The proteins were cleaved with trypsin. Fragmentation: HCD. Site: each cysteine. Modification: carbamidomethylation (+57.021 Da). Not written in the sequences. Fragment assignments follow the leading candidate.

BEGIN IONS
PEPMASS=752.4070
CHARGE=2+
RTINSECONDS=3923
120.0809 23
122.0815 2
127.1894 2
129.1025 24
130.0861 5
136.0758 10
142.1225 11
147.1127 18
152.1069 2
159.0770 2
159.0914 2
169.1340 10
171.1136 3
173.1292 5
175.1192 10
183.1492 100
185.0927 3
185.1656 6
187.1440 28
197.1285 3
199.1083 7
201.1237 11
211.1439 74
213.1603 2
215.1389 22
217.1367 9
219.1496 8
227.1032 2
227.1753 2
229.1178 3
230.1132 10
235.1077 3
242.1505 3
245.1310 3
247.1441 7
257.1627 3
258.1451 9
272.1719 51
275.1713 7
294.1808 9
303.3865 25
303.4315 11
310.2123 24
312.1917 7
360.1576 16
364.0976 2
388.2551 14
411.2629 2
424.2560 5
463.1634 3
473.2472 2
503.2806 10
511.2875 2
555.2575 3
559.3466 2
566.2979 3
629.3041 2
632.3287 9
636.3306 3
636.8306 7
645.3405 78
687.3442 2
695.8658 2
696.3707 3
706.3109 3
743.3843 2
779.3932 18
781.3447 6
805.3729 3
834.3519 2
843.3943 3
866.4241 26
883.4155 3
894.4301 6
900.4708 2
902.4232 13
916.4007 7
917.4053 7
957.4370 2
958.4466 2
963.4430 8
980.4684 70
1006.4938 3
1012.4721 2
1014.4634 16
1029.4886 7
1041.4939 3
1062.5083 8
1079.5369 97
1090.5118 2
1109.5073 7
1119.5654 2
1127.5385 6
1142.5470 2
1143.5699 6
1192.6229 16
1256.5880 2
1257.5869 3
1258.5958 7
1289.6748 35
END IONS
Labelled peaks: 120.0809 (immonium F), 129.1025 (y1-H2O), 130.0861 (y1-NH3), 147.1127 (y1), 171.1136 (internal TP-CO), 183.1492 (internal PI-CO), 185.1656 (internal IV-CO), 187.1440 (a2), 197.1285 (b2-H2O), 199.1083 (internal TP), 201.1237 (internal DL-CO), 211.1439 (internal PI), 213.1603 (internal IV), 215.1389 (b2), 229.1178 (internal DL), 235.1077 (internal SF), 242.1505 (internal LQ), 257.1627 (y2-H2O), 258.1451 (y2-NH3), 275.1713 (y2), 294.1808 (b3-H2O), 310.2123 (internal PIV), 312.1917 (b3), 388.2551 (y3), 411.2629 (internal TPIV), 424.2560 (internal PIVN), 503.2806 (y4), 511.2875 (internal PIVNS), 632.3287 (y5), 636.3306 (y11-H2O²⁺), 636.8306 (y11-NH3²⁺), 645.3405 (y11²⁺), 687.3442 (y12-NH3²⁺), 695.8658 (y12²⁺), 696.3707 (y12²⁺+i), 779.3932 (y6), 866.4241 (y7), 963.4430 (y8-NH3), 980.4684 (y8), 1062.5083 (y9-NH3), 1079.5369 (y9), 1192.6229 (y10), 1289.6748 (y11)
Match: ITPIVNSFEDLQK
Estimated confidence: 99%
PTMs: none; Molecular formula: C68H110N16O22; Bonds covered: 12 of 12; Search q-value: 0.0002; Measured neutral mass: 1502.799 Da; Order not shown by the fragments: none